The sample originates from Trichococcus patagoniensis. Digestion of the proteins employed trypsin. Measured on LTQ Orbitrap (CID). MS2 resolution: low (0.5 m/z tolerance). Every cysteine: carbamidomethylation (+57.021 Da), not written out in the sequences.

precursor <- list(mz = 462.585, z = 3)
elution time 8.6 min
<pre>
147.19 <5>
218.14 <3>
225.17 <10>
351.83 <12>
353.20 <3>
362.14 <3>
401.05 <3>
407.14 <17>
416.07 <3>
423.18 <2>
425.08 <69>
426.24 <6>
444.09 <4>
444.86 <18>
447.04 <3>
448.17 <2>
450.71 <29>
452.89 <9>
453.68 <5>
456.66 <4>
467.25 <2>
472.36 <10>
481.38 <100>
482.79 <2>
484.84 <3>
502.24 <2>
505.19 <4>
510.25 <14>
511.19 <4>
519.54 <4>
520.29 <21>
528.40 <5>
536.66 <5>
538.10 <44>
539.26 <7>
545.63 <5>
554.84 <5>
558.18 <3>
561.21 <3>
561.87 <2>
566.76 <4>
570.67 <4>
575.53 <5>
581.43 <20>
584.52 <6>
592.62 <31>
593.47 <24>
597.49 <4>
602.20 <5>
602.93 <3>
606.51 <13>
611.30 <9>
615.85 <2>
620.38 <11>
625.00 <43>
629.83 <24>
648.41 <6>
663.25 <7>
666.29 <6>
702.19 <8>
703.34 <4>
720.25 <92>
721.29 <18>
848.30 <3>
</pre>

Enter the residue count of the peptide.
Number of residues: 14.

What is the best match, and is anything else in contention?
HSAEIKGGTSSIAK
ID confidence: firm
Lower-ranked matches: none

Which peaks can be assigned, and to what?
218.14 -> y2 | 505.19 -> y5 | 663.25 -> y7 | 720.25 -> y8 | 848.30 -> y9 | 481.38 -> y10++ | 581.43 -> y12++ | 625.00 -> y13++ | 225.17 -> b2 | 425.08 -> b4 | 538.10 -> b5 | 666.29 -> b6 | 362.14 -> b7++ | 484.84 -> b10++ | 620.38 -> b13++ | 351.83 -> y8-H2O++ | 472.36 -> y10-H2O++ | 407.14 -> b4-H2O | 611.30 -> b13-H2O++ | 510.25 -> a5 | 426.24 -> b4 13C | 539.26 -> b5 13C | 721.29 -> y8 13C

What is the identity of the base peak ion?
Ion: y10++. m/z: 481.38. Corresponds to the last 10 residues (IKGGTSSIAK), charge 2+.

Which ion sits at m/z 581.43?
The identity of the m/z 581.43 peak is y12++: the last 12 residues (AEIKGGTSSIAK), charge 2+.

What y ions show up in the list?
y2, y5, y7, y8, y9, y10, y12 and y13.

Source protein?
1-acyl-sn-glycerol-3-phosphate acyltransferase (C8U37_10917, A0A2T5IKB8), residues 118 to 131.